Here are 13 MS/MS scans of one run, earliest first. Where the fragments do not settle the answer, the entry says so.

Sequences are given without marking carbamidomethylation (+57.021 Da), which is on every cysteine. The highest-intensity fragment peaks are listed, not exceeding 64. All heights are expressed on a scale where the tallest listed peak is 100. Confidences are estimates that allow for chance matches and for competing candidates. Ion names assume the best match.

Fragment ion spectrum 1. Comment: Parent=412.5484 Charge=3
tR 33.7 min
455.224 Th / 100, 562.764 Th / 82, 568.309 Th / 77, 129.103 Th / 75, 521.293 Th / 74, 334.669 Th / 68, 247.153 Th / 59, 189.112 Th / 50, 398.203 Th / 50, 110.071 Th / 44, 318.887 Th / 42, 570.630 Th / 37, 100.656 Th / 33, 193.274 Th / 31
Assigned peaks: 110.071: imm(H); 129.103: y1-18; 334.669: b5^2; 398.203: y4; 455.224: y5; 521.293: b4; 568.309: y6
Match: IRNHM[Oxidation]LGPN[Ammonia-loss]GK
P(correct): 40%
Runners-up: something else, probability 60%

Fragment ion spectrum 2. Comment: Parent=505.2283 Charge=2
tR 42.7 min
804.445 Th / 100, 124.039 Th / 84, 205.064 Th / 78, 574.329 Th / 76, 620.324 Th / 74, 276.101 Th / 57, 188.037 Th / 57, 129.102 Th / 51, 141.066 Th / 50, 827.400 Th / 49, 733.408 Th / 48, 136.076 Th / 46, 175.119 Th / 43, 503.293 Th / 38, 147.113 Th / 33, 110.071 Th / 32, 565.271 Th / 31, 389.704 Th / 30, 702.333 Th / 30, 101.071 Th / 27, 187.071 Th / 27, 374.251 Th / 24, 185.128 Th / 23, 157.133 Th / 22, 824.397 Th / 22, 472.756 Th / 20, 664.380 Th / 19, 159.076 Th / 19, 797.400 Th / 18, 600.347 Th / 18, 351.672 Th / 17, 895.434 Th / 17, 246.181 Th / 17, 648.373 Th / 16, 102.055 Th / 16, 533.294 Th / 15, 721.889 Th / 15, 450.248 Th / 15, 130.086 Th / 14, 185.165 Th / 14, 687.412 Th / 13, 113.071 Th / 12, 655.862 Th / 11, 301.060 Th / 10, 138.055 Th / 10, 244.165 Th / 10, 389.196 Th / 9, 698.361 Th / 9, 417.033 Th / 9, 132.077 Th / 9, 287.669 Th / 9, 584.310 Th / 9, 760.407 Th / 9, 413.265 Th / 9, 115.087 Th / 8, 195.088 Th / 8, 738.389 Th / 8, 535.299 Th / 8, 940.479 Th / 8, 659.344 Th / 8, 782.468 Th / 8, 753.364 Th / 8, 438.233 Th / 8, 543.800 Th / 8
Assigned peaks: 101.071: imm(Q); 110.071: imm(H); 136.076: imm(Y); 175.119: y1; 351.672: y5^2; 450.248: y3; 565.271: y4; 702.333: y5
Match: SGYHDFQR
P(correct): 65%
Runners-up: something else, probability 35%

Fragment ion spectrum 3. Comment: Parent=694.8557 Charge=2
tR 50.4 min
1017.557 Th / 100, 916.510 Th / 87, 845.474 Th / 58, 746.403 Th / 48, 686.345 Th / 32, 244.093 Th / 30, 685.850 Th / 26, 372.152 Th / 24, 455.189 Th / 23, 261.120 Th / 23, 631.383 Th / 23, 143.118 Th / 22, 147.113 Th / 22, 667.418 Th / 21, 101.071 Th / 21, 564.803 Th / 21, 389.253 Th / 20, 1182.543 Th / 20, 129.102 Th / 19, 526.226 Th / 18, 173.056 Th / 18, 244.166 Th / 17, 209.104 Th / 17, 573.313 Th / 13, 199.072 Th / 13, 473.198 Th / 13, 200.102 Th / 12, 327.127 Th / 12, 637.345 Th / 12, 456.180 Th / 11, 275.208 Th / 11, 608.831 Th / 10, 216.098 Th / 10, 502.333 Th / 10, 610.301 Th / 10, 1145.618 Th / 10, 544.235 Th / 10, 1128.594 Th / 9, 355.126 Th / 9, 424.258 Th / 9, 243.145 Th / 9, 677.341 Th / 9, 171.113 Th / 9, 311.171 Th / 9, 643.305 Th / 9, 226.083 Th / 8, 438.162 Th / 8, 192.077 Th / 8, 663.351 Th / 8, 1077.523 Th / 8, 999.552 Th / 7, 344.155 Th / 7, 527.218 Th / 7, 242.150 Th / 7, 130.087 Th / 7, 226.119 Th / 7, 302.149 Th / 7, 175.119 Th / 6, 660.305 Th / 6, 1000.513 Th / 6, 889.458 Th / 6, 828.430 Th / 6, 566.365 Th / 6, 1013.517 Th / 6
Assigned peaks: 101.071: imm(Q); 129.102: y1-18; 130.087: y1-17; 143.118: internal-AV-28; 147.113: y1; 171.113: internal-AV; 173.056: b2; 200.102: internal-AQ; 216.098: a3; 226.083: b3-18; 243.145: internal-NK; 244.093: b3; 275.208: y2; 344.155: a4; 355.126: b4-17; 372.152: b4; 389.253: y3; 455.189: b5-18; 473.198: b5; 502.333: y4; 526.226: b6-18; 544.235: b6; 564.803: y10-17^2; 573.313: y10^2; 608.831: y11^2; 631.383: y5; 637.345: y12^2; 643.305: b7; 685.850: p-18^2; 686.345: p-17^2; 746.403: y6; 845.474: y7; 916.510: y8; 999.552: y9-18; 1017.557: y9; 1128.594: y10-17; 1145.618: y10
Match: N[Deamidated]GAQTAVDEINKK
P(correct): 99%
Modified residues: deamidation on N1; Formula: C57H97N17O23; Calculated monoisotopic mass: 1387.6943 Da; Error: +1.8 ppm; Cleavages seen: 12 of 12; Residues whose order the peaks leave open: none

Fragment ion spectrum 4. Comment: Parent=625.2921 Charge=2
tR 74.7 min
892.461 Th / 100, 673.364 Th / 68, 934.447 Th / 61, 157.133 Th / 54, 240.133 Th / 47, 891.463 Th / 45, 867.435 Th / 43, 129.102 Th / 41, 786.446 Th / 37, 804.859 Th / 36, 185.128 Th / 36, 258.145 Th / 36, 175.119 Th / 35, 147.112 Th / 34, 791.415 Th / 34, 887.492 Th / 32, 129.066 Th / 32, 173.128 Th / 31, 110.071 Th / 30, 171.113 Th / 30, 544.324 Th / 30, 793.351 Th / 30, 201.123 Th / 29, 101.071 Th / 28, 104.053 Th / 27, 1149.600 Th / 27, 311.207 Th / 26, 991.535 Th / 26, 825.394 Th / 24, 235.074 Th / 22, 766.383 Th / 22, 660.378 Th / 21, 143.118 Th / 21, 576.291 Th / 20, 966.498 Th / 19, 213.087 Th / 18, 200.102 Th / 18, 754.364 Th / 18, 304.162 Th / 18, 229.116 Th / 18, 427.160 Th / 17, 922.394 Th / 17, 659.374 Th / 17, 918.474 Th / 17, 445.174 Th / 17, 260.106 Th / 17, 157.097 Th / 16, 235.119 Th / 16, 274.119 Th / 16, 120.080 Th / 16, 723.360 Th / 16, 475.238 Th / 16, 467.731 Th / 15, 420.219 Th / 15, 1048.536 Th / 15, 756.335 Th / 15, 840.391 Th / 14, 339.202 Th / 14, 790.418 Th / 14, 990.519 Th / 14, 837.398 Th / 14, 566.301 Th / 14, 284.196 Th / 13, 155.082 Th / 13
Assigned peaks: 101.071: a2; 120.080: imm(F); 129.066: b2; 175.119: y1; 200.102: b3; 467.731: y8^2; 475.238: y4; 576.291: y5; 723.360: y6; 756.335: b8-18; 837.398: y7; 934.447: y8
Match: GAADPNFTGWGR as its M+1 isotope
P(correct): 99%
Modified residues: none; Formula: C55H77N17O17; Calculated monoisotopic mass: 1247.5683 Da; Cleavages seen: 8 of 11; Residues whose order the peaks leave open: G1-A2, G9-G11

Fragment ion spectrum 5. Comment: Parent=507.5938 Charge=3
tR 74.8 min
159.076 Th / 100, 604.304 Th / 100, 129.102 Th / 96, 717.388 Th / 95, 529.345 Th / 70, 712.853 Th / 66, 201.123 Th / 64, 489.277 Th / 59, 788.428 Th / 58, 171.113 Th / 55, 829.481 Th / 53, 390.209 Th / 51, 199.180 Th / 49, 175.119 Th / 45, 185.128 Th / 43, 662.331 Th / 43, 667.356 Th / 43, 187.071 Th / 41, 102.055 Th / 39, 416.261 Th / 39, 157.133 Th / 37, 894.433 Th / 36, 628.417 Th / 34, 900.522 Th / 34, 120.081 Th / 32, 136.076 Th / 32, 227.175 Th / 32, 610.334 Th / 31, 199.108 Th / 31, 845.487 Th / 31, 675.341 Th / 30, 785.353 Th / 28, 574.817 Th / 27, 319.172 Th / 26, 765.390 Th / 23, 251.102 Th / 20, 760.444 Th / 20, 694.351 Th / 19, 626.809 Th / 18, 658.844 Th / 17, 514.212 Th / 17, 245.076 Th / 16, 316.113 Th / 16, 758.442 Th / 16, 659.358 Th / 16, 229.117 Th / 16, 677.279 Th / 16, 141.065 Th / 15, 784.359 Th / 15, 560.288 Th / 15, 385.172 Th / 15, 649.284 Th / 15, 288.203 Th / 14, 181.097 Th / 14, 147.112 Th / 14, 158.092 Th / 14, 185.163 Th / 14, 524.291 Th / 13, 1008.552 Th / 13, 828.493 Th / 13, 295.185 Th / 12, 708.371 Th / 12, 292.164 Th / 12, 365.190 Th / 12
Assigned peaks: 102.055: imm(E); 120.081: imm(F); 158.092: y1-17; 159.076: a2; 175.119: y1; 187.071: b2; 524.291: y8^2; 574.817: y9^2; 610.334: y10^2; 658.844: y11-17^2; 667.356: y11^2
Match: DANATMRPFVIER as its M+1 isotope
P(correct): 95%
Modified residues: none; Formula: C65H106N20O20S; Calculated monoisotopic mass: 1518.7613 Da; Cleavages seen: 5 of 12; Residues whose order the peaks leave open: D1-A2, M6-E12

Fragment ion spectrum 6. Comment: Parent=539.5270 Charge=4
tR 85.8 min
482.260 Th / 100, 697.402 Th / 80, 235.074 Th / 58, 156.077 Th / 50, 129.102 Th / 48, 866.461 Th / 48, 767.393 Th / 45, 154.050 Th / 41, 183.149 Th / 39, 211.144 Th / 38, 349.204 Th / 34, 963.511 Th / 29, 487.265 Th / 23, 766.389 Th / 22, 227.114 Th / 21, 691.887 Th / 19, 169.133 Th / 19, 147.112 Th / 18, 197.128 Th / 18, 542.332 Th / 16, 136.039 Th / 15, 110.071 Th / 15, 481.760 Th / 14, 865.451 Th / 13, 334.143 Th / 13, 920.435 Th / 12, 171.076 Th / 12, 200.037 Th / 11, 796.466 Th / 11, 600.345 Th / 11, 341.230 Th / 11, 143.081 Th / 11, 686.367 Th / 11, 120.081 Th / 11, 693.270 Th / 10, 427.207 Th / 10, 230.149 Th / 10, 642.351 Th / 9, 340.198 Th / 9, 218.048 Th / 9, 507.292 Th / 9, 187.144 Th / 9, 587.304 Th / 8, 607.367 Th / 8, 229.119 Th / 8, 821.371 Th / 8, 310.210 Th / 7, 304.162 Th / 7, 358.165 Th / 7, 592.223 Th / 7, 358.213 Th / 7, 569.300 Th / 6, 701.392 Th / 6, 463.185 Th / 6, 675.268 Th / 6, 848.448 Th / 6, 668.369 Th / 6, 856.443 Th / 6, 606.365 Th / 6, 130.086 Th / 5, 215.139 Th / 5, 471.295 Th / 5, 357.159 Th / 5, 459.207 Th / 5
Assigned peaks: no assignments
Match: not identified

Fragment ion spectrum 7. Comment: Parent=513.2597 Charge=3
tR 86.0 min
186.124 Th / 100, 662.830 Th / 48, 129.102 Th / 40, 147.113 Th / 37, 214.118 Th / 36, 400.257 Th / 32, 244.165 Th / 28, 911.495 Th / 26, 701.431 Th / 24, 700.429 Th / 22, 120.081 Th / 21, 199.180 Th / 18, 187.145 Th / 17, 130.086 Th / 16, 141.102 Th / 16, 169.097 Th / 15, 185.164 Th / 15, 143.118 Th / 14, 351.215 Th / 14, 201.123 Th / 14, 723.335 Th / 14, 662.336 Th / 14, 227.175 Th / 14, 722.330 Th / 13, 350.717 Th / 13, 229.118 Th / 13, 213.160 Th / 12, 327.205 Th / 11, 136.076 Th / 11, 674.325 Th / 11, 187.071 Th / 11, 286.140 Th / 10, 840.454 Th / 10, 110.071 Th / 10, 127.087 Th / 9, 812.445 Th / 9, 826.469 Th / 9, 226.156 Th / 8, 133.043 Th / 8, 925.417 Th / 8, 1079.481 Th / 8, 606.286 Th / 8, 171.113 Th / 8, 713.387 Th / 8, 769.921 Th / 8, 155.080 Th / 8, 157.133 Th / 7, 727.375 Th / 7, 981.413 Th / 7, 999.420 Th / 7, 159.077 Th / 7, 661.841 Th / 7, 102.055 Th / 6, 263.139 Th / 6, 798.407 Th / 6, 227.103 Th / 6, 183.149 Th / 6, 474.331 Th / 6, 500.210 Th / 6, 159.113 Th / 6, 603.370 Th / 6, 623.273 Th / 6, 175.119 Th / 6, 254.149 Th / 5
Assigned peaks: 129.102: y1-18; 130.086: y1-17; 133.043: imm(C(cam)); 147.113: y1; 186.124: a2; 214.118: b2; 254.149: internal-PGV; 327.205: b3; 400.257: y4; 500.210: y10^2; 606.286: y12^2; 662.830: y13^2; 674.325: y7; 981.413: y10-18; 999.420: y10
Match: NVLIVSVDGGCPGVK plus an aluminium ion in place of three protons (+23.958 Da), site not determined
P(correct): 40%
Runners-up: something else, probability 60%

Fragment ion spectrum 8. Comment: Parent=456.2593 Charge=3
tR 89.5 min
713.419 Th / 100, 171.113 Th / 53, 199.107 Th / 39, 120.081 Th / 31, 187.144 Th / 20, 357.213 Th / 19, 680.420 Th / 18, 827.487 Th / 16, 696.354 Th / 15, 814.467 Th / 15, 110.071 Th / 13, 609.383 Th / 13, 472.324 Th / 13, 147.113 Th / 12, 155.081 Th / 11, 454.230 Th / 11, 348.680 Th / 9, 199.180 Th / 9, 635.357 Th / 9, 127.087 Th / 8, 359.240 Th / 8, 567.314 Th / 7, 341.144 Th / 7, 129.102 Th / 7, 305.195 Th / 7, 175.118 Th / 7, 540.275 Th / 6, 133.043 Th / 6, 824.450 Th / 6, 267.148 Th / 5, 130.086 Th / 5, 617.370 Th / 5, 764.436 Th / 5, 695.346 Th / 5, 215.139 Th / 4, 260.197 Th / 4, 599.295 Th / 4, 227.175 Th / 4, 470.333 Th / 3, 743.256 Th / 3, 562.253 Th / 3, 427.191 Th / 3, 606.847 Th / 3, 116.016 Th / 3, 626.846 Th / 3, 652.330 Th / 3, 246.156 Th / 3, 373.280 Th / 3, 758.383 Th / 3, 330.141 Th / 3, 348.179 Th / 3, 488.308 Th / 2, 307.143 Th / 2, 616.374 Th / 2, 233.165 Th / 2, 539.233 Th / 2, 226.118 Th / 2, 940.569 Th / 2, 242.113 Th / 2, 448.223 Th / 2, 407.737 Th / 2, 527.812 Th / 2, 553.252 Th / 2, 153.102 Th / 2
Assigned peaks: 110.071: imm(H); 120.081: imm(F); 127.087: a2; 155.081: b2; 175.118: y1; 242.113: b3; 246.156: y2; 305.195: y5^2; 330.141: internal-GSAN; 359.240: y3; 427.191: b5; 448.223: b9^2; 472.324: y4; 527.812: y9^2; 540.275: b6; 606.847: y11^2; 609.383: y5; 626.846: y12-17^2; 635.357: y12^2; 680.420: y6; 758.383: b8; 827.487: y7; 940.569: y8
Match: PGSANLFAHLIAR
P(correct): 99%
Modified residues: none; Formula: C62H99N19O16; Calculated monoisotopic mass: 1365.7517 Da; Error: +3.2 ppm; Cleavages seen: 12 of 12; Residues whose order the peaks leave open: none

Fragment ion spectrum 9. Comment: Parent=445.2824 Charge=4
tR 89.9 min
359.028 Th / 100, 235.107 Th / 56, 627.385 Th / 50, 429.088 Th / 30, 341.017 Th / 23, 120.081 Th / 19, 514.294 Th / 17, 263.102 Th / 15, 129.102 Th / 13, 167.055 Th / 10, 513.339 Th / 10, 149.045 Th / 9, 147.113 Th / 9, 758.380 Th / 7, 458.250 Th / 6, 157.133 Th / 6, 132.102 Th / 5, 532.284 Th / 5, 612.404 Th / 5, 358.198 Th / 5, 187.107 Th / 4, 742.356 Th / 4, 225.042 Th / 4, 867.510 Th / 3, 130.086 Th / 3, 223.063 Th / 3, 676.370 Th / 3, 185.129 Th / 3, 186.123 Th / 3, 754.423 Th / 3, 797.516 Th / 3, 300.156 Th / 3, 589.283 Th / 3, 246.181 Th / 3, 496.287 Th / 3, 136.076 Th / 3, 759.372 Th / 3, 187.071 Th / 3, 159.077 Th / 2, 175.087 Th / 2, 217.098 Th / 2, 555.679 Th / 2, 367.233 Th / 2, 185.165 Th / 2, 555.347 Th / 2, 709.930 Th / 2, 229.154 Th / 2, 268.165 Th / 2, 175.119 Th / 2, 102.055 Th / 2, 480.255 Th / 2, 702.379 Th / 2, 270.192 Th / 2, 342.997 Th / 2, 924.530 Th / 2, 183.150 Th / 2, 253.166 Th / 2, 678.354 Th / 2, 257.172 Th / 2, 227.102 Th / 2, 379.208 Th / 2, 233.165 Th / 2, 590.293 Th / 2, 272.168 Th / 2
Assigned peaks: 102.055: imm(E); 129.102: y1-18; 130.086: y1-17; 147.113: y1; 157.133: a2; 185.129: b2; 229.154: y2-17; 246.181: y2; 257.172: y5^2; 513.339: y5; 555.347: y16^3; 555.679: y16^3 isotope; 612.404: y6; 709.930: b14^2; 797.516: y8; 867.510: b8
Match: IALRELGNLGKVPGIVK as its M+1 isotope
P(correct): 90%
Modified residues: none; Formula: C81H145N23O21; Calculated monoisotopic mass: 1776.0985 Da; Cleavages seen: 9 of 16; Residues whose order the peaks leave open: L3-N8, G10-K11, P13-G14

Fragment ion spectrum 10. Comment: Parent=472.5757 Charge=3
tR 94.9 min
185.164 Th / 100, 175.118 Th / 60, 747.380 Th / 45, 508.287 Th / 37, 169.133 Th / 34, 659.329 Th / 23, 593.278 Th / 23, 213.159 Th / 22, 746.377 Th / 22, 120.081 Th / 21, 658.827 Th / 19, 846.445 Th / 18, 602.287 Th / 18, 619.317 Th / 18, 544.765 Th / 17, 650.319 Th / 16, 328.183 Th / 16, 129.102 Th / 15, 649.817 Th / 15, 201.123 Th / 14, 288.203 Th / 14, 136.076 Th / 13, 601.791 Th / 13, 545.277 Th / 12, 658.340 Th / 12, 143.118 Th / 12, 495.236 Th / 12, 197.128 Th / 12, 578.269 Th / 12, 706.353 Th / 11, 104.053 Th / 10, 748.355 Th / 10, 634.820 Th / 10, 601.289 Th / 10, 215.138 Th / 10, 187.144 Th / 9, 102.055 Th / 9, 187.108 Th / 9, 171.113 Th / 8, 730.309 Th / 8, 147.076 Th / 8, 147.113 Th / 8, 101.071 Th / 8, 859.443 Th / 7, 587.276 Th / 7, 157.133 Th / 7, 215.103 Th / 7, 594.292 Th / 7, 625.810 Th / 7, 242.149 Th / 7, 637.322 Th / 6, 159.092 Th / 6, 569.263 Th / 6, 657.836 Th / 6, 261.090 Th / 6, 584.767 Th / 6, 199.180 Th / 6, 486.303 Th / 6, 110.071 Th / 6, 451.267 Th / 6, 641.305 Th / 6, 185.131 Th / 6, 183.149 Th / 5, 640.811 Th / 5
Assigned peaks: 101.071: imm(Q); 136.076: imm(Y); 175.118: y1; 185.164: a2; 187.108: internal-DV-28; 213.159: b2; 215.103: internal-DV; 242.149: internal-LQ; 288.203: y2; 328.183: b3; 451.267: y3; 495.236: y8^2; 508.287: y4; 544.765: y9^2; 593.278: y10-18^2; 602.287: y10^2; 649.817: y11-18^2; 650.319: y11-17^2; 658.827: y11^2; 659.329: y11^2 isotope; 730.309: y6-18
Match: VLDVLQSEGYIR, carrying an aluminium ion in place of three protons (+23.958 Da) at an undetermined site
P(correct): 90%

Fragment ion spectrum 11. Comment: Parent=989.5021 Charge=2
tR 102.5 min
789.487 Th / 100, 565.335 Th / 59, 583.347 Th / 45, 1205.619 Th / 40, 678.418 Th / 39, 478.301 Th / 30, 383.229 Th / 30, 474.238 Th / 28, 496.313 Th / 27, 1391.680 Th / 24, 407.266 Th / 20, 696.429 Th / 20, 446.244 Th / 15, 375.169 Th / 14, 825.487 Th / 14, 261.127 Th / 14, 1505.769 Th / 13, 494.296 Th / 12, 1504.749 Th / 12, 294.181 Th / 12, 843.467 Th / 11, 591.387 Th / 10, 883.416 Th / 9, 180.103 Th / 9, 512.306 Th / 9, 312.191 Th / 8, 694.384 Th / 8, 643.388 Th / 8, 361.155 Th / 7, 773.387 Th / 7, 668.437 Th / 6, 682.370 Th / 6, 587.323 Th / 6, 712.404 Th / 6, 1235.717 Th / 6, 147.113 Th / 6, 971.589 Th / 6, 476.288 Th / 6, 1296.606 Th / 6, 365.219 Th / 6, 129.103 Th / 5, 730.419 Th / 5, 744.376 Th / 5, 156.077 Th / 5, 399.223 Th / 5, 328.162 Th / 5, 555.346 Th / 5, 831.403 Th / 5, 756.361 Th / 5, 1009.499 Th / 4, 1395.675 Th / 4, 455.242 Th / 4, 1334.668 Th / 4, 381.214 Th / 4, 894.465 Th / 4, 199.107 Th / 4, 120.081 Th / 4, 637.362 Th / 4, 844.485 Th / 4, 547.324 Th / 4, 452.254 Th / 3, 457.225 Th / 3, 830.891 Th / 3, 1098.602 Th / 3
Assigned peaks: 156.077: y1; 261.127: b2; 328.162: y3; 361.155: internal-M[Oxidation]NV; 375.169: b3; 399.223: internal-VIGE; 446.244: a4; 474.238: b4; 587.323: b5; 637.362: y6; 694.384: y7; 756.361: b7-17; 773.387: b7; 894.465: y9; 1009.499: y10; 1205.619: y12; 1334.668: y13; 1391.680: y14; 1504.749: y15
Match: IM[Oxidation]NVIGEPVDEAGPLVTAH
P(correct): 99%
Modified residues: oxidation on M2; Formula: C86H140N22O29S; Calculated monoisotopic mass: 1976.9877 Da; Error: +1.0 ppm; Cleavages seen: 12 of 18; Residues whose order the peaks leave open: I1-M2, P8-V9, E11-A12, P14-V16, T17-A18

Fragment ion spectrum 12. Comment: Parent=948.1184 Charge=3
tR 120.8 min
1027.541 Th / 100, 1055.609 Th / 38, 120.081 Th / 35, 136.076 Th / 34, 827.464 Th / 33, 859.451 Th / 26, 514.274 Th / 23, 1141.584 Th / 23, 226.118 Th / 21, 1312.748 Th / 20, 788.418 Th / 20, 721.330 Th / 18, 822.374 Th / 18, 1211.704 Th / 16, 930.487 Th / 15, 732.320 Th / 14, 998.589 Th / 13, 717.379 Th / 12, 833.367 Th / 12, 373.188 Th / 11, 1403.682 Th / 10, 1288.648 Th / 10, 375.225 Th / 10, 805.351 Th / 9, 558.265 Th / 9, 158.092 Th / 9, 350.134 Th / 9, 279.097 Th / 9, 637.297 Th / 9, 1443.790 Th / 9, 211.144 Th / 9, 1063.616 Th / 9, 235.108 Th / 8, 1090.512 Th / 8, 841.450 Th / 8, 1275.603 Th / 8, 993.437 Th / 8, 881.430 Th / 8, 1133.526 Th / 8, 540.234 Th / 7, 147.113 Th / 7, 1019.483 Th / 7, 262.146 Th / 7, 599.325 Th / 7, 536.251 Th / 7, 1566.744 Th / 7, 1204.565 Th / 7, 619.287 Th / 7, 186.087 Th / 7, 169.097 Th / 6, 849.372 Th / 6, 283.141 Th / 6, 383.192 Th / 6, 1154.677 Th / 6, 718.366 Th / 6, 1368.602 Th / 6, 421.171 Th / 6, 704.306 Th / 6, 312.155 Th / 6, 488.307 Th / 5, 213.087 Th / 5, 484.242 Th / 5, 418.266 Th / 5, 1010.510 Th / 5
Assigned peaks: 120.081: imm(F); 136.076: imm(Y); 147.113: y1; 158.092: a2; 169.097: internal-AP; 186.087: b2; 213.087: internal-PD; 226.118: internal-PQ; 235.108: internal-AY; 279.097: internal-YD; 283.141: b3; 312.155: internal-PDV; 350.134: internal-AYD; 373.188: internal-PQF; 375.225: y3; 383.192: internal-PDVA; 421.171: internal-AAYD; 488.307: y4; 514.274: y10^2; 536.251: internal-PQFY; 558.265: b5; 637.297: internal-PQFYT; 704.306: b6-17; 717.379: y6; 721.330: b6; 788.418: y7; 805.351: b7-17; 822.374: b7; 841.450: y8-18; 859.451: y8; 930.487: y9; 1010.510: y10-17; 1027.541: y10; 1133.526: b10; 1141.584: y11; 1204.565: b11; 1275.603: b12; 1288.648: y12; 1403.682: y13; 1566.744: y14
Match: NAPQFYTPDVAAYDFNPAAANDILDK as its M+1 isotope
P(correct): 99%
Modified residues: none; Formula: C129H185N31O42; Calculated monoisotopic mass: 2840.3293 Da; Cleavages seen: 19 of 25; Residues whose order the peaks leave open: N1-A2, Q4-F5, P8-V10, N21-D22, L24-D25

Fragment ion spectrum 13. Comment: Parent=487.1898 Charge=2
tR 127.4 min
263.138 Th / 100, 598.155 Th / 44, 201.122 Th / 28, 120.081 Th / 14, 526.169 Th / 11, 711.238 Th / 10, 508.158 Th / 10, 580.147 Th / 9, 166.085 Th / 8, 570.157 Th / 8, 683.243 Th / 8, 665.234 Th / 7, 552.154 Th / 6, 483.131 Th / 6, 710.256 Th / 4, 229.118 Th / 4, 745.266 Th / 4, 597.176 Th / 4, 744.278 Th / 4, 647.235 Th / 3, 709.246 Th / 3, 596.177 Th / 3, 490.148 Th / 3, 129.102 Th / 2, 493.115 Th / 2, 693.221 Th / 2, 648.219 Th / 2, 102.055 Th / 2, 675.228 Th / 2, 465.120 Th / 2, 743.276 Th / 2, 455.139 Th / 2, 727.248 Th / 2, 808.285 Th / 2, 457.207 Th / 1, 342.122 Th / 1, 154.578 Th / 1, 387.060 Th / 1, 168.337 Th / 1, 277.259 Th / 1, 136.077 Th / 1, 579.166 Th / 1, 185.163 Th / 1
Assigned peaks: 120.081: imm(F); 166.085: y1; 201.122: a2; 229.118: b2; 263.138: y2; 465.120: b4-18; 483.131: b4; 570.157: a5; 580.147: b5-18; 598.155: b5; 683.243: a6; 693.221: b6-18; 711.238: b6; 727.248: y6-18; 745.266: y6; 808.285: b7
Match: DLDDDIPF plus an aluminium ion in place of three protons (+23.958 Da), site not determined
P(correct): 90%

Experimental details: Protein cleavage by trypsin. Fragmentation by HCD; spectra measured on Orbitrap Exploris 480.